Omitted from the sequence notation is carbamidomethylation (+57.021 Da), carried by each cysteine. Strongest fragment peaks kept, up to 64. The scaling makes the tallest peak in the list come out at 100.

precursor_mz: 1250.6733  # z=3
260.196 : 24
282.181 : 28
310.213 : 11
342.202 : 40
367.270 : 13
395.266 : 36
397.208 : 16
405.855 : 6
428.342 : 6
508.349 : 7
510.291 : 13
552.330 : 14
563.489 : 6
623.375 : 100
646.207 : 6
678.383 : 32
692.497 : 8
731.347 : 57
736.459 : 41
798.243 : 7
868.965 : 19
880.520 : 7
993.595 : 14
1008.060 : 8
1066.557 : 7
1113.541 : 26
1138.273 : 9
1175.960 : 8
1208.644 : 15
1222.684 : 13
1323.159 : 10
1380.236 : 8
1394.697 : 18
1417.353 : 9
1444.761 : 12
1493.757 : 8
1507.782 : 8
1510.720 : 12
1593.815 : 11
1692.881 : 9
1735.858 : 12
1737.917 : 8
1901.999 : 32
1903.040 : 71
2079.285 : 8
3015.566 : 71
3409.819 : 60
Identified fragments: 260.196 y2 +IK, 678.383 y6, 397.208 y7 2+ +D, 1493.757 y13, 1901.999 y17, 1008.060 y18 2+ +I, 342.202 b3 +ILD, 552.330 b5 +PI, 623.375 b6 +A, 736.459 b7 +I, 993.595 b9 +KE, 1507.782 b14, 282.181 int PIA, 310.213 int PLV, 395.266 int PIAI
Proposed sequence: ILDPIAIKEIDDNGLDIPLVVTNMTRPDSMTVIK (90%)
Mods: none; Chemical formula: C165H281N41O53S2; Monoisotopic mass: 3748.9995 Da; Precursor mass error: -0.4 ppm; Intensity explained: 43%; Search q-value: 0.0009; Organism: Nitrososphaera viennensis; Measured neutral mass: 3748.998 Da

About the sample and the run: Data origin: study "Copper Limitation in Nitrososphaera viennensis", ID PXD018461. The sample analysed here came from Nitrososphaera viennensis EN76. Recorded for this sample: strain: EN76; material: cells; treatment: copper limitation (TETA chelator); time: 13 days; extract: TRIzol protein extract. The digestion used trypsin. What were the spectra measured on? Q Exactive Plus. Multiply charged fragments may be listed at their singly charged m/z, since the data were charge-deconvoluted.